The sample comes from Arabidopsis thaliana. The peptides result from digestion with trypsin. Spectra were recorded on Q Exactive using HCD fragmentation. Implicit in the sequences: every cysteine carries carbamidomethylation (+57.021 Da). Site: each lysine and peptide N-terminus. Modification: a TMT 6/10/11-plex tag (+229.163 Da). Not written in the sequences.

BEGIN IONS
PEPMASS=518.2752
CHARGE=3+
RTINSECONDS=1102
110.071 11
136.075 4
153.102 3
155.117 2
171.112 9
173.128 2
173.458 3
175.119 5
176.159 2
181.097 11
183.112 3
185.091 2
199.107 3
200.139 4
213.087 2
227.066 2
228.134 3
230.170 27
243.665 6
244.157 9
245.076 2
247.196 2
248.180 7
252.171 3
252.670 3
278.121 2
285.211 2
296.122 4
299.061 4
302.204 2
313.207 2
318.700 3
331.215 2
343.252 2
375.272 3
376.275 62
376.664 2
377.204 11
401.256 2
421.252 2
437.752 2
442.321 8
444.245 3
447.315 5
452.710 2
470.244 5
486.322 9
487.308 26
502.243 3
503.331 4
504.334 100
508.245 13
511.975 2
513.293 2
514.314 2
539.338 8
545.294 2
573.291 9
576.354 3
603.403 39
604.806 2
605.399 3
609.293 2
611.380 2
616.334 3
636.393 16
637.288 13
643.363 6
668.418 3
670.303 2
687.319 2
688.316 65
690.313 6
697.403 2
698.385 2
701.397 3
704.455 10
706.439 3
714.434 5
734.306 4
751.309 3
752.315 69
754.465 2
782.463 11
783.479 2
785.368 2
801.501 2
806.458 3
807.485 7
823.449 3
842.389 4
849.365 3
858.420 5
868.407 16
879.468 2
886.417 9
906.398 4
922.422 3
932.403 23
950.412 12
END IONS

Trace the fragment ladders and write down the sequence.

Since the precursor at m/z 518.2752 has charge 3+, its neutral mass is 1551.804 Da.

From the C-terminus, the y series, with water plus one proton (19.018) as its origin:
y1 376.275: +357.257 = K(+229.16)
y2 504.334: +128.059 = Q
y3 603.403: +99.069 = V
y4 704.455: +101.052 = T
y5 801.501: +97.046 = P
Last y ion to MH+: 751.31 = a gap (residues unknown)

From the N-terminus, the b series, with one proton (1.007) as its origin:
b1 377.204: +376.197 = M(+15.99) with the terminal +229.16
b2 508.245: +131.041 = M
b3 637.288: +129.043 = E
b4 752.315: +115.027 = D
b5 849.365: +97.050 = P
b6 950.412: +101.047 = T
What is left from the last b ion to MH+ less water: 584.39 = a gap (residues unknown)

Spectrum assigned to M[Oxidation]MEDPTVQK (calc. 1551.804 Da).

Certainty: fairly high, 95%
Annotation:
504.334  y2
752.315  b4
688.316  b4-64
376.275  y1
603.403  y3
230.170  intact tag
487.308  y2-17
932.403  b6-18
637.288  b3
508.245  b2
950.412  b6
377.204  b1
181.097  int(PT-18)
704.455  y4
886.417  b6-64
244.157  y2-17^2+
573.291  b3-64
486.322  y2-18
171.112  int(PT-28)
200.139  int(VQ-28)
734.306  b4-18
252.670  y2^2+
228.134  int(VQ)
199.107  int(PT)
849.365  b5
922.422  a6
444.245  b2-64
245.076  int(ED)
401.256  y5^2+
227.066  int(ED-18)
785.368  b5-64
801.501  y5
302.204  y3^2+
609.293  a3
185.091  int(DP-28)
213.087  int(DP)